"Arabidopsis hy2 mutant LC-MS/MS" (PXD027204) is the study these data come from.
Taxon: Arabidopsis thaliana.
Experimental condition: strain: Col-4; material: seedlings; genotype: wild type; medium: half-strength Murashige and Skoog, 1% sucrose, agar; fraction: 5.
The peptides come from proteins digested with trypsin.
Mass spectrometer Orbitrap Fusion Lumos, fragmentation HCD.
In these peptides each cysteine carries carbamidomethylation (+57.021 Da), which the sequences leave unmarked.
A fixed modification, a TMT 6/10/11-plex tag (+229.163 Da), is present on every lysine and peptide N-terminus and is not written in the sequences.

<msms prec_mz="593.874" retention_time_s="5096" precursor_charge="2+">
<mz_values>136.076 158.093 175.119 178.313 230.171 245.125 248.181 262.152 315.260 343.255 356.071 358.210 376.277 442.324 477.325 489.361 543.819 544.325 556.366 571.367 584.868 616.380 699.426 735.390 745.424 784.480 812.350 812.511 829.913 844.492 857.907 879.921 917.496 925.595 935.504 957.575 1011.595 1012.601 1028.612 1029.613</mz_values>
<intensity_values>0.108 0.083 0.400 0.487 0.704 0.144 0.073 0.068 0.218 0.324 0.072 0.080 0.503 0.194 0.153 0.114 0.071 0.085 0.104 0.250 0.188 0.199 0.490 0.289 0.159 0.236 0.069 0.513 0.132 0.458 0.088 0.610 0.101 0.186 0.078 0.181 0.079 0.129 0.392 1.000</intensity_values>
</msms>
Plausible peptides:
* IVEQLLSR, 50%
* LVEQILSR, 50%
The I/L forms fit the peaks equally well.
Observed mass: 1185.733 Da
Peak assignments for the leading candidate:
230.171: whole tag
812.511: b5
699.426: b4
844.492: y7
175.119: y1
343.255: b1
571.367: b3
315.260: a1
616.380: y5
442.324: b2
584.868: parent-H2O++
925.595: b6
745.424: y6
245.125: y2-NH3
158.093: y1-NH3
358.210: y3-NH3
262.152: y2